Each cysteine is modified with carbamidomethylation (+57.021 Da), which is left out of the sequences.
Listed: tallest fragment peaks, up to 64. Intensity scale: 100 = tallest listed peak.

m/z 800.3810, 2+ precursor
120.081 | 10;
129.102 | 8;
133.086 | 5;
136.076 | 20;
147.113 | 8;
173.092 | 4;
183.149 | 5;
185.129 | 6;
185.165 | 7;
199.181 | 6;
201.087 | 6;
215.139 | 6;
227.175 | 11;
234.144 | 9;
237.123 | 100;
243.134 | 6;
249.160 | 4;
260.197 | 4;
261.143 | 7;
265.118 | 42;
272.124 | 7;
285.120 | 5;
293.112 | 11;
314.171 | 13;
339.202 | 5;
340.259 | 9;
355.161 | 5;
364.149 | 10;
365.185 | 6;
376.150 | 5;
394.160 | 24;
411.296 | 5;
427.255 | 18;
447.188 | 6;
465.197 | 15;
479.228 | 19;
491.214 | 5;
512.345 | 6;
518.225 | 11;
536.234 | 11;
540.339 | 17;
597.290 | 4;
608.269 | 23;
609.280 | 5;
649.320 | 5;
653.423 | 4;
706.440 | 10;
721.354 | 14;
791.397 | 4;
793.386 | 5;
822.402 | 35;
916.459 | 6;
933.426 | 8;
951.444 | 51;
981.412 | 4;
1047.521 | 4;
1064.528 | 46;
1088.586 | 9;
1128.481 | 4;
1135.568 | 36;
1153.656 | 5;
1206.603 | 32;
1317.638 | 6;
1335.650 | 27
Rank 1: TYEAALETIQ(+0.98)NMSK, firm, 98%
PTMs: deamidation on Q10; Chemical formula: C68H110N16O26S; Precursor error: -1.5 ppm; Cleavages seen: 12 of 13; Organism: Homo sapiens; Observed mass: 1598.747 Da
What each peak is:
- y1, 147.11
- y2, 234.14
- y3, 365.19
- y4, 479.23
- y5, 608.27
- y6, 721.35
- y7, 822.40
- y8, 951.44
- y9, 1064.53
- y10, 1135.57
- y11, 1206.60
- y12, 1335.65
- b2, 265.12
- b3, 394.16
- b4, 465.20
- b5, 536.23
- b6, 649.32
- y1-H2O, 129.10
- y8-H2O, 933.43
- y12-H2O, 1317.64
- b3-H2O, 376.15
- b4-H2O, 447.19
- b5-H2O, 518.23
- a2, 237.12
- int EA-CO, 173.09
- int AL, 185.13
- int EA, 201.09
- int TI, 215.14
- int LE, 243.13
- int EAA, 272.12
- int YE, 293.11
- int ALE, 314.17
- int YEA, 364.15
- immonium Y, 136.08

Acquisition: The biological source of the sample is Homo sapiens. Sample details: run type: fraction series; strain: HEK293; material: cells; fraction: 09. Protein digestion was performed with trypsin. Ion dissociation was performed by HCD.